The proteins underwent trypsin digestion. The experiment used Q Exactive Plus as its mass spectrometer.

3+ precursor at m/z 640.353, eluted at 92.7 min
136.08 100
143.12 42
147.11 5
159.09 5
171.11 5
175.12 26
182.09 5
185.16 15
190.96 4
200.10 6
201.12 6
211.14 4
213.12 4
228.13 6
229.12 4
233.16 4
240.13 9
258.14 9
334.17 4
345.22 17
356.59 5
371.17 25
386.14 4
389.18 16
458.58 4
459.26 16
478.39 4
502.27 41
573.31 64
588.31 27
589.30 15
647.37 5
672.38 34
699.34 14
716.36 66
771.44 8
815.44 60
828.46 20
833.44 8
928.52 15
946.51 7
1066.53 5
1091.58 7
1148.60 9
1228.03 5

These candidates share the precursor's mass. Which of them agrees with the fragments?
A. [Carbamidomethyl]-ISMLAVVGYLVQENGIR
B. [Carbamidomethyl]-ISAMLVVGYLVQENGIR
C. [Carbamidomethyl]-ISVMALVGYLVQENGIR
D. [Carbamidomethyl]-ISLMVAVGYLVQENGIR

(A)
Matching the b and y ions to the spectrum gives 17 for A, 15 for B, 14 for C and 15 for D.

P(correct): 90%
Peak labels:
mz,ion
136.08,imm. Y
143.12,a1
171.11,b1
175.12,y1
228.13,internal-VQ
240.13,b2-H2O
258.14,b2
334.17,internal-GYL
345.22,y3
371.17,b3-H2O
389.18,b3
459.26,y4
502.27,b4
573.31,b5
588.31,y5
672.38,b6
699.34,y6-NH3
716.36,y6
771.44,b7
815.44,y7
828.46,b8
928.52,y8
1091.58,y9
1148.60,y10